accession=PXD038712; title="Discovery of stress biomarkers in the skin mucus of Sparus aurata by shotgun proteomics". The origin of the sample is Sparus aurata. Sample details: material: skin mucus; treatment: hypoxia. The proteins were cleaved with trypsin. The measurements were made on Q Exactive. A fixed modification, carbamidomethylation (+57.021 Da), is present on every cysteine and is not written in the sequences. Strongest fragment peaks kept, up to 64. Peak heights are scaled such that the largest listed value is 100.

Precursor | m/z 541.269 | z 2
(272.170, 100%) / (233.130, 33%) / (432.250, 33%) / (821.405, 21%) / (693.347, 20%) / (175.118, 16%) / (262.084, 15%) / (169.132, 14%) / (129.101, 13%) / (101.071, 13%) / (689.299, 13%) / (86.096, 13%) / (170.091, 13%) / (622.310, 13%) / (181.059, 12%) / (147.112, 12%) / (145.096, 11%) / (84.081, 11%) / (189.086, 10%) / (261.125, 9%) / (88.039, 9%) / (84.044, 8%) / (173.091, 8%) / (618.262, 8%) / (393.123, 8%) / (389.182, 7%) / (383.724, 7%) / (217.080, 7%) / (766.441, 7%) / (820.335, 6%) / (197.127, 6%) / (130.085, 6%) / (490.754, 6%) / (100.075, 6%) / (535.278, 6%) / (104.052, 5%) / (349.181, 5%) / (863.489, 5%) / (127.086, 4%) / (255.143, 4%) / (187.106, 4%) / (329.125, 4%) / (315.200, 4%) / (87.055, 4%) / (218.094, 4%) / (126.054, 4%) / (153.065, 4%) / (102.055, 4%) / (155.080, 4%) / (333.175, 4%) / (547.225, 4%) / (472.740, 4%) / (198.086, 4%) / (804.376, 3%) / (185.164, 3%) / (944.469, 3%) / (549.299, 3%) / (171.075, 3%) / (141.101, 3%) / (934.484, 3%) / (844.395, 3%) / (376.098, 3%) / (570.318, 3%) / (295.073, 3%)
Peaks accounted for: [(84.044, "immonium Q-NH3"), (86.096, "immonium L/I"), (101.071, "immonium Q"), (104.052, "immonium M"), (175.118, "y1"), (197.127, "b2-CH4SO"), (233.130, "a2"), (261.125, "b2"), (349.181, "y3"), (389.182, "b3"), (535.278, "y5"), (622.310, "y6"), (693.347, "y7"), (804.376, "y8-NH3"), (821.405, "y8"), (934.484, "y9")]
Rank 1: M(+15.99)LQASSVSSR
Confidence: 99%
PTMs: oxidation on M1
Chemical formula: C42H76N14O17S
Calculated mass: 1080.5234 Da
Bonds covered: 7 of 9
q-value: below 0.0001
Protein match: Desmoplakin b (LOC115591463, A0A671W225)
Protein's organism: Sparus aurata
Order not fixed by the main ion series: S6-V7
Looks chimeric with: NM(+15.99)MAACDPR (2+, m/z 541.22): b2 262.084, y2 272.170, b3 393.123, y4 547.225, y5 618.262, y6 689.299, y7 820.335